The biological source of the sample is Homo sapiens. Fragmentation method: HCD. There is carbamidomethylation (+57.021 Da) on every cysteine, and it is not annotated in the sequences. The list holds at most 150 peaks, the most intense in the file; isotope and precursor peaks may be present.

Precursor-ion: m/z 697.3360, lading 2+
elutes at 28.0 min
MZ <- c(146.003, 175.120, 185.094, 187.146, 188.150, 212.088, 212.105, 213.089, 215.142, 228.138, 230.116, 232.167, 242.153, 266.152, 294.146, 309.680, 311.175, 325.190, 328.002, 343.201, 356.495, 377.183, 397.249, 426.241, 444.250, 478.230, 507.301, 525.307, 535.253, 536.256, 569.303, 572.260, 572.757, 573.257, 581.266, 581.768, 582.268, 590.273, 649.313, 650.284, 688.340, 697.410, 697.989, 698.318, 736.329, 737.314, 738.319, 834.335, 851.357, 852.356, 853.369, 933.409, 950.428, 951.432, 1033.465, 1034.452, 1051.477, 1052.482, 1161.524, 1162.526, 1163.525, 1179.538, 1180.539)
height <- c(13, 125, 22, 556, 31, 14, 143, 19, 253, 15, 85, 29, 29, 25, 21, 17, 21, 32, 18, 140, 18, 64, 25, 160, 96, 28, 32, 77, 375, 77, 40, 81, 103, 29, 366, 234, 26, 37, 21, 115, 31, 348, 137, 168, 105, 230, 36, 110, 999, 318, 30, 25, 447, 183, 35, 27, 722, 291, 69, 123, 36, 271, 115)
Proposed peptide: TLQTVNSN[Deamidated]GTSDR (99%)
Calculated monoisotopic mass: 1392.6481 Da
Mass error: +6.7 ppm
Species: Homo sapiens
Stretches of unproven order: T1-L2, S11-D12
Fragment annotation: 175.120 y1, 187.146 a2, 188.150 a2 isotope, 212.105 QT-H2O internal, 215.142 b2, 230.116 QT internal, 242.153 LQ internal, 325.190 b3-H2O, 343.201 b3, 377.183 y3, 426.241 b4-H2O, 444.250 b4, 478.230 y4, 525.307 b5-H2O, 535.253 y5, 536.256 y5 isotope, 581.266 y11-H2O++, 581.768 y11-H2O++ isotope, 582.268 y11-H2O++ 2nd isotope, 590.273 y11++, 650.284 y6, 688.340 parent-H2O++, 737.314 y7, 738.319 y7 isotope, 834.335 y8-NH3, 851.357 y8, 852.356 y8 isotope, 933.409 y9-NH3, 950.428 y9, 951.432 y9 isotope, 1033.465 y10-H2O, 1034.452 y10-NH3, 1051.477 y10, 1052.482 y10 isotope, 1161.524 y11-H2O, 1179.538 y11, 1180.539 y11 isotope